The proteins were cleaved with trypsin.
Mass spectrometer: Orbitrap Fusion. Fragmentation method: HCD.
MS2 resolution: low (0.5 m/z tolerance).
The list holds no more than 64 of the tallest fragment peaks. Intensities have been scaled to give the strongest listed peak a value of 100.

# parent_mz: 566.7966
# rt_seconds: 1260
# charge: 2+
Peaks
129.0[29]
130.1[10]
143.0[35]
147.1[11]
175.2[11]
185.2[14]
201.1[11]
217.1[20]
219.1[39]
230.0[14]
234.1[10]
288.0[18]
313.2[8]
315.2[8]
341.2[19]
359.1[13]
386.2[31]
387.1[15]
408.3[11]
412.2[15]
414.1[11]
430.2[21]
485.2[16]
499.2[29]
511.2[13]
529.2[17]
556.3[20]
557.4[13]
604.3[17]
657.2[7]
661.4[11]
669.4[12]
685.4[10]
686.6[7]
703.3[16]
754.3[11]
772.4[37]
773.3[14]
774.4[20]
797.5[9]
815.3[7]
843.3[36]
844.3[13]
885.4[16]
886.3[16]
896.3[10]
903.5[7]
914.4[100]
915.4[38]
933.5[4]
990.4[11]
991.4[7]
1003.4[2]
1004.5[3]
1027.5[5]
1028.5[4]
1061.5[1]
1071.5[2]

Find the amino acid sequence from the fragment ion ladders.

Precursor m/z 566.7966 at 2+ works out to 1131.579 Da neutral mass.

Here is the y series, read from the C-terminus and starting from water plus a proton (19.018):
y2 219.1: +200.1 = a gap that could be A + E, or C + P, or L/I + S, or T + V
y? 604.3: +385.2 = an unread stretch
y? 703.3: +99.0 = V
y? 774.4: +71.1 = A
y? 903.5: +129.1 = E
y? 990.4: +86.9 = S
y? 1061.5: +71.1 = A
Going from the last y ion to the whole peptide (MH+): 71.1 = A

b-ion ladder, read starting at the N-terminus, from a single proton (1.007):
b2 143.0: +142.0 = possibly A + A
b3 230.0: +87.0 = S
b4 359.1: +129.1 = E
b5 430.2: +71.1 = A
b6 529.2: +99.0 = V
b7 657.2: +128.0 = K/Q
b8 772.4: +115.2 = D
b9 843.3: +70.9 = A
b10 914.4: +71.1 = A
b11 1027.5: +113.1 = L/I
MH+ - H2O - last b ion: 87.1 = S

Peptide match AASEAVKDAALS; calc. mass 1131.577 Da. The masses do not tell L from I or K from Q, so that choice is not read from the ladders.

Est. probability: 99%
Annotated peaks: b2 at 143.0, y2-H2O at 201.1, y2 at 219.1, b3 at 230.0, b4-H2O at 341.2, b4 at 359.1, b5-H2O at 412.2, b5 at 430.2, b6-H2O at 511.2, b6 at 529.2, y6 at 604.3, b7 at 657.2, y7 at 703.3, b8-H2O at 754.3, b8 at 772.4, b8 13C at 773.3, y8 at 774.4, a9 at 815.3, b9 at 843.3, b9 13C at 844.3, y9-H2O at 885.4, b10-H2O at 896.3, y9 at 903.5, b10 at 914.4, b10 13C at 915.4, y10 at 990.4, y10 13C at 991.4, b11 at 1027.5, y11 at 1061.5